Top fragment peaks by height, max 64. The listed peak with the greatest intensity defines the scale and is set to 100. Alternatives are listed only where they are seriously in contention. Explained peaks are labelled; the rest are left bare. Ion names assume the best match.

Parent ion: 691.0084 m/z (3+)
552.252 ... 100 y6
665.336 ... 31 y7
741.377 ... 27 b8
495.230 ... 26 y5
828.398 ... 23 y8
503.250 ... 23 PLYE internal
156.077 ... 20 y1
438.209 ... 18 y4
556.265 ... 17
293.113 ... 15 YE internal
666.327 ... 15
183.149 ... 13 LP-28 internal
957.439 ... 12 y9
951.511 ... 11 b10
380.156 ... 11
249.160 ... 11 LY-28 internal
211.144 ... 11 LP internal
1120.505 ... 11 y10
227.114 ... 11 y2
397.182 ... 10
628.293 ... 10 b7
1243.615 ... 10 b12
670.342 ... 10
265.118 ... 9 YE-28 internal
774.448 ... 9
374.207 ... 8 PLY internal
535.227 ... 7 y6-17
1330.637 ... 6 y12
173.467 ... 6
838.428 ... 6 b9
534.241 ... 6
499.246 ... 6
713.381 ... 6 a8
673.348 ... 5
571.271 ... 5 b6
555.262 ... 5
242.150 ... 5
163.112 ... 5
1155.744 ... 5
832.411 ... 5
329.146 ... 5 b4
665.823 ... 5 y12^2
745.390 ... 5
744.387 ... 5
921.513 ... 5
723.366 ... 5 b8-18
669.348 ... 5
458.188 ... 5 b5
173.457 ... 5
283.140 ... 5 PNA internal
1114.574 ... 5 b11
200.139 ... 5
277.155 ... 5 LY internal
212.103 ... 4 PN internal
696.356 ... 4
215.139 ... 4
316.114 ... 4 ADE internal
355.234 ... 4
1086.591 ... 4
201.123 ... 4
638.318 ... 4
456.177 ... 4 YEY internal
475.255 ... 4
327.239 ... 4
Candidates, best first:
1. AAADELGLPLYEYLGGPNAH | firm
Mods: none; Error: -1.2 ppm; Matched intensity: 72%; Bonds covered: 15 of 19; Precursor neutral mass: 2070.003 Da; Termini: one end was not made by the enzyme; Stretches of unproven order: A1-D4, P17-N18

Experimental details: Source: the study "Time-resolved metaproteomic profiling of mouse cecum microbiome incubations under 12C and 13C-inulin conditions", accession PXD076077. Digestion protease: trypsin. Fragmentation by HCD; spectra measured on Orbitrap Fusion.